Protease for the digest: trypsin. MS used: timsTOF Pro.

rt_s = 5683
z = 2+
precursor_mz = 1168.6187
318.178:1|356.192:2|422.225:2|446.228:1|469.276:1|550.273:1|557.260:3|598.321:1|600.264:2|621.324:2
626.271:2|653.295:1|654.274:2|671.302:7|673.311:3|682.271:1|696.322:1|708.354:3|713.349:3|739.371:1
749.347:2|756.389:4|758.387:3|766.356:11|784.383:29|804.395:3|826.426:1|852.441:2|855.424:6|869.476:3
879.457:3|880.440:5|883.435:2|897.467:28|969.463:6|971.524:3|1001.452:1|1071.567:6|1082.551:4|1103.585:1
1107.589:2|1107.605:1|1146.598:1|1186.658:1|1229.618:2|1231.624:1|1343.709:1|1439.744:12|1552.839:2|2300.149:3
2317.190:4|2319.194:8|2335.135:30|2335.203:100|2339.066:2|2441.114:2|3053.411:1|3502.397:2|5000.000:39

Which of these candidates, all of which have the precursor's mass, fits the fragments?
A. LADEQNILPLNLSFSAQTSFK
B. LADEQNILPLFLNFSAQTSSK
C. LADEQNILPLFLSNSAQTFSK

Option B: LADEQNILPLFLNFSAQTSSK. Matched b and y ions by option: 8 for A, 14 for B and 10 for C.

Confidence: firm, 99%
Assigned peaks: int(QNI) 356.192; y4 422.225; int(QNIL) 469.276; b5 557.260; y6 621.324; b6-H2O 653.295; b6-NH3 654.274; b6 671.302; y7 708.354; a7 756.389; b7 784.383; y8 855.424; a8 869.476; b8-H2O 879.457; b8-NH3 880.440; b8 897.467; y9 969.463; y10 1082.551; b10 1107.605; y11 1229.618; y13 1439.744; y14 1552.839